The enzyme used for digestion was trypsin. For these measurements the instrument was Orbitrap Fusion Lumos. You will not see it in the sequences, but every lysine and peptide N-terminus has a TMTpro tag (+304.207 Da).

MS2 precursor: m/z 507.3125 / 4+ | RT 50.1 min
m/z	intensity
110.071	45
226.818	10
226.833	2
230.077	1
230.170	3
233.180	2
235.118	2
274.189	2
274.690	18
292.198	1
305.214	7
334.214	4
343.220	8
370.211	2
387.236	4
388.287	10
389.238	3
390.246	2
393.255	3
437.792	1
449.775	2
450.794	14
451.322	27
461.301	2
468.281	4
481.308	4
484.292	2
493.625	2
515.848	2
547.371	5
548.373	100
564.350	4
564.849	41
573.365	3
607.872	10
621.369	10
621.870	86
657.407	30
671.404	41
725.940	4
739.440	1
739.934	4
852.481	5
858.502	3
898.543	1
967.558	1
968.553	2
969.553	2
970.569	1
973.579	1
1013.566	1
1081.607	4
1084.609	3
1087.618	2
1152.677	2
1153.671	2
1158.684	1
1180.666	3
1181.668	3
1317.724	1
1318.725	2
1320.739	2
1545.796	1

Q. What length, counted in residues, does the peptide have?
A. 9 amino acid residues.

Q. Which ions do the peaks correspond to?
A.
548.373 y2
621.870 b5^2+
110.071 immonium H
564.849 b4^2+
671.404 b6^2+
451.322 y1
274.690 y2^2+
450.794 b2^2+
343.220 y3^2+
305.214 whole tag
739.934 b7^2+
468.281 b1
449.775 y5^2+
235.118 int. HP
493.625 b7^3+
230.077 int. DN
898.543 y5
1013.566 y6

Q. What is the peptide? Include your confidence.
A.
  YKLDNVHPK - high

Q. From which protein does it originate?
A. Putative transcriptional regulator (Bd3465, Q6MHS5), residues 48 to 56.

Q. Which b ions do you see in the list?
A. b1, b2, b4, b5, b6 and b7.

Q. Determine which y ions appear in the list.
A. y1, y2, y3, y5 and y6.